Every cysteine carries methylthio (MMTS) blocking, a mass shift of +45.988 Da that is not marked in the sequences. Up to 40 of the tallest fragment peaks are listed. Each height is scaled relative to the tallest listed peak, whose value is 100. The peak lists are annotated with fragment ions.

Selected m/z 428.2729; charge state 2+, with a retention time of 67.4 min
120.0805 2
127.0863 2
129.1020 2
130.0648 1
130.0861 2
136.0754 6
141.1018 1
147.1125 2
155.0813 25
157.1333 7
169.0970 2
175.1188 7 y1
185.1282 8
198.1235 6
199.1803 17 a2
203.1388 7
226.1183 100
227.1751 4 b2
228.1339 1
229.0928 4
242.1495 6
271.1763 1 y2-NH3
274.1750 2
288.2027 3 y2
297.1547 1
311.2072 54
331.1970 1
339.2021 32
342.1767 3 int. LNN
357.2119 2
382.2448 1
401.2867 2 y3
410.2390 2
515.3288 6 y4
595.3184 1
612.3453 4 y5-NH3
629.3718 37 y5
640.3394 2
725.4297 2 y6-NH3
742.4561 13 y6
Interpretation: LLNNILR
Conf.: 0.80
Other candidates: LLNNLLR (prob. 0.15)
Leucine and isoleucine cannot be told apart here.
Neutral mass: 854.531 Da

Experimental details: The sample under study is from Marchantia polymorpha. Digestion was done with trypsin. Tandem mass spectra were obtained on Orbitrap Exploris 480 by means of HCD fragmentation.